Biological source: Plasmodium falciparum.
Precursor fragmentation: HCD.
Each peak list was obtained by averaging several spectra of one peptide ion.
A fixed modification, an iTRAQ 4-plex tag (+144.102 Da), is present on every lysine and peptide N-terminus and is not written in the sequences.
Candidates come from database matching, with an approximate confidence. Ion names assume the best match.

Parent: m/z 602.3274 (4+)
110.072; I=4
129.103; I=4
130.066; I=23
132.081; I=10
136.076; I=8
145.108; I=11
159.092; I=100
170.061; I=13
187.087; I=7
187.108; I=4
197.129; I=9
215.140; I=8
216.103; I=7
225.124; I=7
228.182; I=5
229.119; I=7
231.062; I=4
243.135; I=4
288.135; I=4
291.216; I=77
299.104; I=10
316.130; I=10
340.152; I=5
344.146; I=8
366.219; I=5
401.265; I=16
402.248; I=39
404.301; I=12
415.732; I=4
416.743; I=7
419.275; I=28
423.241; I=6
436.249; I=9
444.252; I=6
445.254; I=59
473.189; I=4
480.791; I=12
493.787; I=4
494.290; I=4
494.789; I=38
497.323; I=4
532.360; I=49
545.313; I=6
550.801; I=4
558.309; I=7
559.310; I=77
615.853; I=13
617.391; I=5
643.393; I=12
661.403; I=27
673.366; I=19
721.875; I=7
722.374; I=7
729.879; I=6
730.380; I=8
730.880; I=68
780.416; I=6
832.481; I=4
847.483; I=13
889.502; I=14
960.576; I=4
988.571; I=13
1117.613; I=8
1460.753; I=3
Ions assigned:
ion	m/z
tag ion	145.11
immonium W	159.09
int EL-CO	215.14
int NT	216.10
int EL-H2O	225.12
int VE	229.12
int DD	231.06
int EL	243.14
int WE-CO	288.14
y1	291.22
int WE	316.13
int LDD	344.15
b4++	366.22
y2-H2O	401.27
y2-NH3	402.25
y5-NH3++	415.73
b5++	416.74
y2	419.28
b6-H2O++	436.25
b6++	445.25
int ELDD	473.19
b7++	494.79
y3	532.36
b8-NH3++	550.80
b8++	559.31
b9++	615.85
b3	617.39
y4-H2O	643.39
y4	661.40
b10++	673.37
b11-H2O++	721.88
b11-NH3++	722.37
b11++	730.88
b12++	780.42
b5	832.48
y5	847.48
b6	889.50
a7	960.58
b7	988.57
b8	1117.61
b11	1460.75
First choice: KAENTGVELDDVWELQK (0.99)
Modified residues: only the fixed ones | Calculated mass: 2405.2804 Da | Cleavages seen: 14 of 16 | Residues whose order the peaks leave open: K1-E3